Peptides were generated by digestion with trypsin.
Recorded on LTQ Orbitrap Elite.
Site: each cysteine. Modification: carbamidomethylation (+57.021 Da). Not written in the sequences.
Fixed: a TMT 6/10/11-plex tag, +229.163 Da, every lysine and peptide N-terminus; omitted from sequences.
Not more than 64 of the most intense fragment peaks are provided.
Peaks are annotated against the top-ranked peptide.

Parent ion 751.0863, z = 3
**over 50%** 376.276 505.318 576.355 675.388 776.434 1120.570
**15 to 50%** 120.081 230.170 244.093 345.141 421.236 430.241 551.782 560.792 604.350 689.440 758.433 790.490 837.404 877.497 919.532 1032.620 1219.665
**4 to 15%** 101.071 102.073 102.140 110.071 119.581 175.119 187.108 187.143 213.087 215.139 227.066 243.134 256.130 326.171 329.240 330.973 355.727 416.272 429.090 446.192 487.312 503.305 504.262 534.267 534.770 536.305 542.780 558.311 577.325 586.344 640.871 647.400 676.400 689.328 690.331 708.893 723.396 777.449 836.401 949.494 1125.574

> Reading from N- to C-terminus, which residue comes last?
Lysine, K.

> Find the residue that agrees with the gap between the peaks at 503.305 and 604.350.
The gap amounts to 101.045; the matching residue is threonine (T) at residue mass 101.048.

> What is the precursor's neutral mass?
Using (m/z − 1.00728) × 3, the mass is 2250.237 Da.

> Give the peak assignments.
y1+ 376.276
y2+ 505.318
y3+ 576.355
y4+ 689.440
y5+ 790.490
y6+ 919.532
y7+ 1032.620
b1+ 329.240
b2+ 416.272
b3+ 503.305
b4+ 604.350
b5+ 675.388
b6+ 776.434
b9+ 1120.570
y2-H2O+ 487.312
b4-H2O+ 586.344
b6-H2O+ 758.433
int. TL-CO 187.143
int. TL 215.139
int. IE 243.134
int. QD 244.093
int. TQD 345.141
int. TTQD 446.192
imm Q 101.071
intact tag 230.170

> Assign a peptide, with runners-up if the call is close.
VSSTATTQDVIETLAEK
Confidence in the match: 0.99
Other contenders: none

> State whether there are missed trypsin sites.
Missed cleavages: none.

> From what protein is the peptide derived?
Afadin (Afdn, O35889), residues 62 to 78 (shared; other genes: 1).